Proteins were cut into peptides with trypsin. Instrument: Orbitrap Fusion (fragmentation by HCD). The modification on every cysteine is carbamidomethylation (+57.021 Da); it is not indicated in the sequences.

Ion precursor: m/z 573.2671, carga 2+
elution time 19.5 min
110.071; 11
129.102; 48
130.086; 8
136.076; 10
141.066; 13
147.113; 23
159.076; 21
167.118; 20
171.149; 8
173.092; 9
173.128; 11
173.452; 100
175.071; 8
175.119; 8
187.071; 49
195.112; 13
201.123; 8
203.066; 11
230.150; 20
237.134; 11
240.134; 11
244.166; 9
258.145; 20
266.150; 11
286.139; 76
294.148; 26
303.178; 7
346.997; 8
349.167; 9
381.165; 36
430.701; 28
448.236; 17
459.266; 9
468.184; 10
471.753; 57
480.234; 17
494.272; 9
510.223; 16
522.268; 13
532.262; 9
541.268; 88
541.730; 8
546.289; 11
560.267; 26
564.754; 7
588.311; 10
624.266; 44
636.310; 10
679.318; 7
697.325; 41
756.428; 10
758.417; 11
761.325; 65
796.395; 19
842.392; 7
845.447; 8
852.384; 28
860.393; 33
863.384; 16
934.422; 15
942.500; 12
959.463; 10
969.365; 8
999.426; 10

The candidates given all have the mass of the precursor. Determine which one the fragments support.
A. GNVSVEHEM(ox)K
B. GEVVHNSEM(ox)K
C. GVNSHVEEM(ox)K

Select B (GEVVHNSEM(ox)K).

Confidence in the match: 0.99
Peak assignments:
* 110.071 = imm(H)
* 129.102 = y1-H2O
* 130.086 = y1-NH3
* 147.113 = y1
* 159.076 = a2
* 187.071 = b2
* 230.150 = y2-CH4SO
* 237.134 = internal VH
* 258.145 = a3
* 286.139 = b3
* 294.148 = y2
* 349.167 = y6-CH4SO++
* 381.165 = y6++
* 430.701 = y7++
* 448.236 = y8-CH4SO++
* 468.184 = internal HNSE
* 480.234 = y8++
* 494.272 = a5
* 510.223 = y4
* 522.268 = b5
* 541.268 = p-CH4SO++
* 560.267 = y5-CH4SO
* 564.754 = p-NH3++
* 624.266 = y5
* 636.310 = b6
* 697.325 = y6-CH4SO
* 761.325 = y6
* 796.395 = y7-CH4SO
* 852.384 = b8
* 860.393 = y7
* 959.463 = y8
* 999.426 = b9